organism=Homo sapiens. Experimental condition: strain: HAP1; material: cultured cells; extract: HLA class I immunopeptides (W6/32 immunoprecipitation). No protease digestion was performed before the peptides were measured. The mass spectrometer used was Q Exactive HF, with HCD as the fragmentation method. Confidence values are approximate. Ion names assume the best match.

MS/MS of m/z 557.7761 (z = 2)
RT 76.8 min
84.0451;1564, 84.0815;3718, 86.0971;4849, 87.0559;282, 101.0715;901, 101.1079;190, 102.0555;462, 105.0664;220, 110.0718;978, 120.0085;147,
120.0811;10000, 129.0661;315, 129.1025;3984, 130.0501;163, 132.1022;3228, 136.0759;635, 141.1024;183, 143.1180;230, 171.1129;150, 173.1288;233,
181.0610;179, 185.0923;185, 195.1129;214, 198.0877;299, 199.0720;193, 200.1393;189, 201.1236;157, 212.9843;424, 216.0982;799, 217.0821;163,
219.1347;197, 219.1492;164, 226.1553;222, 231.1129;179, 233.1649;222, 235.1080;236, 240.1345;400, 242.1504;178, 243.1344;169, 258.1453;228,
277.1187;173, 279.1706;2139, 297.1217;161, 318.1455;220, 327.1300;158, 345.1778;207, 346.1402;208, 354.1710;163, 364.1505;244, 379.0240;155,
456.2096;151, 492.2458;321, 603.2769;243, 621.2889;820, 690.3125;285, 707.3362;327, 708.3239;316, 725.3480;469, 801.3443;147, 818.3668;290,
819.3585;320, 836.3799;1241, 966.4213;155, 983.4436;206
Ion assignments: 120.0811 = imm(F) | 86.0971 = imm(L/I) | 84.0815 = imm(K-NH3) | 132.1022 = y1 | 279.1706 = y2 | 84.0451 = imm(E-H2O) | 836.3799 = b7 | 101.0715 = imm(Q) | 621.2889 = b5 | 216.0982 = internal SQ | 102.0555 = imm(E) | 240.1345 = b2-H2O | 492.2458 = b4 | 819.3585 = b7-NH3 | 708.3239 = b6 | 198.0877 = internal SQ-H2O | 818.3668 = b7-H2O | 690.3125 = b6-H2O | 364.1505 = internal ESF | 603.2769 = b5-H2O | 235.1080 = internal SF | 258.1453 = b2 | 346.1402 = internal ESF-H2O | 345.1778 = b3 | 983.4436 = b8 | 199.0720 = internal ES-H2O | 101.1079 = a1 | 277.1187 = internal FE | 217.0821 = internal ES | 966.4213 = b8-NH3
Possible sequences:
1. KESFESQFL (prob. 99%)
PTMs: none
Chemical formula: C51H75N11O17
Monoisotopic mass: 1113.5342 Da
Mass error: +3.1 ppm
Backbone bonds with an ion: 7 of 8
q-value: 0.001
From protein: Cullin-1 (CUL1, Q13616)
Species: Homo sapiens
Precursor neutral mass: 1113.538 Da
Residues whose order the peaks leave open: K1-E2